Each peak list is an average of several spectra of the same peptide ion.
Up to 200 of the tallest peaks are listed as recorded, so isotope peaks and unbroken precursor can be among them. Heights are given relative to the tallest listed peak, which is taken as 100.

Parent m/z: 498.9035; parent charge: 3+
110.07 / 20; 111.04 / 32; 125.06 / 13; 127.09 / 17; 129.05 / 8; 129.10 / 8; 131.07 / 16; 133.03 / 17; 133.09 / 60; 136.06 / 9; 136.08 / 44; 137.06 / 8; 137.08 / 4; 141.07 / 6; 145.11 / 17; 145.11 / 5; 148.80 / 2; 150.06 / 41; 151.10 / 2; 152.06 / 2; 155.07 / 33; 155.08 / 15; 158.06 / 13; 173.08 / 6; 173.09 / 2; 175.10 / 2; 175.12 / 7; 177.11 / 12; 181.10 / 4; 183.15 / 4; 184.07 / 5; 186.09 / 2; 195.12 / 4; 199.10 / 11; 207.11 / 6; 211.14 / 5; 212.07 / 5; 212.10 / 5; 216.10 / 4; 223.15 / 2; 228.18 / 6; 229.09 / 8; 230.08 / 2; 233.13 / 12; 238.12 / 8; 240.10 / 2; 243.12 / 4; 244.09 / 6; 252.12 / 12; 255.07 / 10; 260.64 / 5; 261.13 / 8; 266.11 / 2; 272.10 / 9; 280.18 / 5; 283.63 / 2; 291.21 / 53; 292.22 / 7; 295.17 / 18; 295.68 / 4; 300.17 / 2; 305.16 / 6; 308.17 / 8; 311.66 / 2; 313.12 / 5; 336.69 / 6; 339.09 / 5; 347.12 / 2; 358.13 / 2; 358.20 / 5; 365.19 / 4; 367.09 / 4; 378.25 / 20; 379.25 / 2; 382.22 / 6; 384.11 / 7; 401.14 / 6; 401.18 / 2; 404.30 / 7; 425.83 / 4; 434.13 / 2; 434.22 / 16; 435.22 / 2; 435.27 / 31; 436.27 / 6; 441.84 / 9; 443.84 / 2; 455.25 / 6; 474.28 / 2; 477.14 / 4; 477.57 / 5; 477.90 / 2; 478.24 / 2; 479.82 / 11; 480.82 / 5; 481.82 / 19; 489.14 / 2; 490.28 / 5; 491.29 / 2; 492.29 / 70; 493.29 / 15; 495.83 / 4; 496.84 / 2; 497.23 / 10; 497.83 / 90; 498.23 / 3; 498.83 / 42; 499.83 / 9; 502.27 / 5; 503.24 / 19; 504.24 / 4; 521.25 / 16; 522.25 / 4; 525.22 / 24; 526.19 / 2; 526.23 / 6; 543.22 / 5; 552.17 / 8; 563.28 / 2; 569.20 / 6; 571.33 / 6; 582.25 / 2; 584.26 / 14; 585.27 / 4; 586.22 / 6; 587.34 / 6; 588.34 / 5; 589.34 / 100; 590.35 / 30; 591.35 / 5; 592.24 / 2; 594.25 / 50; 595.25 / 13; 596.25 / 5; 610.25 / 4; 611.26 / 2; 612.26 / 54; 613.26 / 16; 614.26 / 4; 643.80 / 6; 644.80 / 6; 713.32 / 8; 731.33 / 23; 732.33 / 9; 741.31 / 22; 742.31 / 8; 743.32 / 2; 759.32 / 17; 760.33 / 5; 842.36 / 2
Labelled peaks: 291.21 is y1; 378.25 is y2; 435.27 is y3; 492.29 is y4; 589.34 is y5; 295.17 is y5 2+; 308.17 is b1; 365.19 is b2; 525.22 is b3; 612.26 is b4; 759.32 is b5; 474.28 is y4-H2O; 571.33 is y5-H2O; 741.31 is b5-H2O; 842.36 is b6-CH4SO; 280.18 is a1; 497.23 is a3; 584.26 is a4; 731.33 is a5; 477.57 is prec-CH4SO 3+; 127.09 is int(PG-CO); 155.08 is int(PG); 212.10 is int(PGG); 136.08 is immonium Y; 145.11 is tag ion; 137.08 is immonium Y iso1; 292.22 is y1 iso1; 295.68 is y5 2+ iso1; 379.25 is y2 iso1; 436.27 is y3 iso1; 477.90 is prec-CH4SO 3+ iso1; 478.24 is prec-CH4SO 3+ iso2; 493.29 is y4 iso1; 498.23 is a3 iso1; 526.23 is b3 iso1; 585.27 is a4 iso1; 590.35 is y5 iso1; 591.35 is y5 iso2; 613.26 is b4 iso1; 614.26 is b4 iso2; 732.33 is a5 iso1; 742.31 is b5-H2O iso1; 743.32 is b5-H2O iso2; 760.33 is b5 iso1
Ranking: {"(+144.10)-YGC(+57.02)SFM(+15.99)PGGSK(+144.10)": "99%"}
Mods: an iTRAQ 4-plex tag on the N-terminus, carbamidomethylation on C3, oxidation on M6 and an iTRAQ 4-plex tag on K11 | Molecular formula: C59[13C]6H99N15[15N]2O19S2 | Calculated mass: 1493.6887 Da | Intensity explained: 43% | Residues the ladder does not order: none

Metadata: Sample organism: Plasmodium falciparum. Fragmented using HCD.